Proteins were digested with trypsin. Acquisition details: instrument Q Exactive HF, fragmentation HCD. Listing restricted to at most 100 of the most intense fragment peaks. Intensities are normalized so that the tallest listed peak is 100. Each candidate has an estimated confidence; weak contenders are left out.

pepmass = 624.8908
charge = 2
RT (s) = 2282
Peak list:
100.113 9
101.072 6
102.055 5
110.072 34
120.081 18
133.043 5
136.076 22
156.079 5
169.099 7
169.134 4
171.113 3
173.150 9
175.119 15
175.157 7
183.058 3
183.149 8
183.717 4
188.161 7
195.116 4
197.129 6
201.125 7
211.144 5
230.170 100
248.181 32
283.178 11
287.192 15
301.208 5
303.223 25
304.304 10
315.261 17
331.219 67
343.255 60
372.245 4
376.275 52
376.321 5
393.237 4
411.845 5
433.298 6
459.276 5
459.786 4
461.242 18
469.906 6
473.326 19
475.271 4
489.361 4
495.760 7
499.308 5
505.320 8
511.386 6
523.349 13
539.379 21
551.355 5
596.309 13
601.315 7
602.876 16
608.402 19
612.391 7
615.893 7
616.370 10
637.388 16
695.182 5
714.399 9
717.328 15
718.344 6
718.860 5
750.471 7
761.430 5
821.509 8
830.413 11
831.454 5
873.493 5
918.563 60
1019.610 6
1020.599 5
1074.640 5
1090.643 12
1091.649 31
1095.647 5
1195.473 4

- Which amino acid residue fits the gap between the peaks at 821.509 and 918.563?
  The residue matching the gap of 97.054 is proline (P), residue mass 97.053.

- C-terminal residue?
  That is lysine (K).

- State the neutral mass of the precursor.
  The m/z less the proton mass (1.00728), all multiplied by 2, is 1247.767 Da.

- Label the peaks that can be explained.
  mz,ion
376.275,y1
523.349,y2
637.388,y3
750.471,y4
821.509,y5
918.563,y6
459.786,y6(2+)
331.219,b1
499.308,b3
612.391,b4
303.223,a1
120.081,F immonium
230.170,whole tag

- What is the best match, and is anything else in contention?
  1. (+229.16)-TPALNFK(+229.16): 0.99

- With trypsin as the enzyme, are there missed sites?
  None were missed.